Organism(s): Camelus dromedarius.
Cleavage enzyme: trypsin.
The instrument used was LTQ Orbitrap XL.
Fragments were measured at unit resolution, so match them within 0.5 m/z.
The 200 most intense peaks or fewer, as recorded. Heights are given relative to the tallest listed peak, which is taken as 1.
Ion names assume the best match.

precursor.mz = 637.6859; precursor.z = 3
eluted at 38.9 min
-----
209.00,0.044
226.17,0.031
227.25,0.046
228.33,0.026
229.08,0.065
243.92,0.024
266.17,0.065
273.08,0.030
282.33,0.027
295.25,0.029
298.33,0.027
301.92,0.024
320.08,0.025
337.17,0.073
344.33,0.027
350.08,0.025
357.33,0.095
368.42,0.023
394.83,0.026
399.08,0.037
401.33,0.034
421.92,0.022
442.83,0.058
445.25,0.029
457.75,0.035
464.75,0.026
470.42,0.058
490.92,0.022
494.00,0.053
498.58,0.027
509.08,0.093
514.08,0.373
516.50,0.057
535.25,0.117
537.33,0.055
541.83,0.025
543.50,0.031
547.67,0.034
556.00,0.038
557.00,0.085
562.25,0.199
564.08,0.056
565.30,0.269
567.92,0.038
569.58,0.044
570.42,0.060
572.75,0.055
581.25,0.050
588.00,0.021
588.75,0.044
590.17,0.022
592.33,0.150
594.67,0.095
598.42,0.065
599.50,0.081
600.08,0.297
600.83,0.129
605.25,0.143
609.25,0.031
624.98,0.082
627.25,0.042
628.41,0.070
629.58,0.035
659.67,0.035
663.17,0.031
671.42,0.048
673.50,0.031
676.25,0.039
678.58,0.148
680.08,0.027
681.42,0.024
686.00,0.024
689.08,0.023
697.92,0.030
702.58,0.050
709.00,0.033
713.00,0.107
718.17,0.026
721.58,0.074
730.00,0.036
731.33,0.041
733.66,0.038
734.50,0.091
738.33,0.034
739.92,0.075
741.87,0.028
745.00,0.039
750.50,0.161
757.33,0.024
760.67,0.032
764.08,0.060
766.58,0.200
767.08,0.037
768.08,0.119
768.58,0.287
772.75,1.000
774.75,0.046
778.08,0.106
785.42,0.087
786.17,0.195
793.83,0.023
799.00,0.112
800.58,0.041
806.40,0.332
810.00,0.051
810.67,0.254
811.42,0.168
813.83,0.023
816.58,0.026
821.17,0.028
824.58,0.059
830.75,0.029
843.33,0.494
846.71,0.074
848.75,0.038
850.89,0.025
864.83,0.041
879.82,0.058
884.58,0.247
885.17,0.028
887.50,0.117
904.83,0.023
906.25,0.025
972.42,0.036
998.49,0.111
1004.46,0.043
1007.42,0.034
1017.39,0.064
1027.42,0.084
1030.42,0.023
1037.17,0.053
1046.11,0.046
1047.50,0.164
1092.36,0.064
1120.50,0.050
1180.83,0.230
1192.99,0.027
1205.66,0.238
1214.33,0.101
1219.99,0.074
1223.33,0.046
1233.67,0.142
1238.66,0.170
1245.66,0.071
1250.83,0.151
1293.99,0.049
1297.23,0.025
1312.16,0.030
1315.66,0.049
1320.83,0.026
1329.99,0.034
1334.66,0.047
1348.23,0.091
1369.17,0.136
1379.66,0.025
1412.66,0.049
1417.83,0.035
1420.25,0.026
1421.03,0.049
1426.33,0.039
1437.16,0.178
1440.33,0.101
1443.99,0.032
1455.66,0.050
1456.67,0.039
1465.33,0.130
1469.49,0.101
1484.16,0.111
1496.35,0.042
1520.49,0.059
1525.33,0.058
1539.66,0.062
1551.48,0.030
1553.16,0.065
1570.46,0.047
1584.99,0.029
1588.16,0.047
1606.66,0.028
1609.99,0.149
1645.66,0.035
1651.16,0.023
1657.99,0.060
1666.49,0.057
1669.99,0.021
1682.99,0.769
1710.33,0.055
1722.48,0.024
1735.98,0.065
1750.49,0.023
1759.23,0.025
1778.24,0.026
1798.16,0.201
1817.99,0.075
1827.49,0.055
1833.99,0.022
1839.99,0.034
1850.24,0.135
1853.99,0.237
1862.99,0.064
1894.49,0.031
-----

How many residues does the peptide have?
16 residues.

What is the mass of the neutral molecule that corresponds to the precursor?
The neutral mass is 1910.036 Da, from (m/z − 1.00728) × 3.

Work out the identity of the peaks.
357.33 = y3, 565.30 = y5, 678.58 = y6, 1027.42 = y8, 514.08 = y8++, 785.42 = y13++, 843.33 = y14++, 1798.16 = y15, 600.08 = y15+++, 227.25 = b2, 470.42 = b4, 599.50 = b5, 884.58 = b8, 1047.50 = b9, 1233.67 = b10, 1417.83 = b12, 778.08 = b13++, 1682.99 = b14

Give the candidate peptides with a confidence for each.
ILDKEGIDYWLAHKPL (prob. 99%)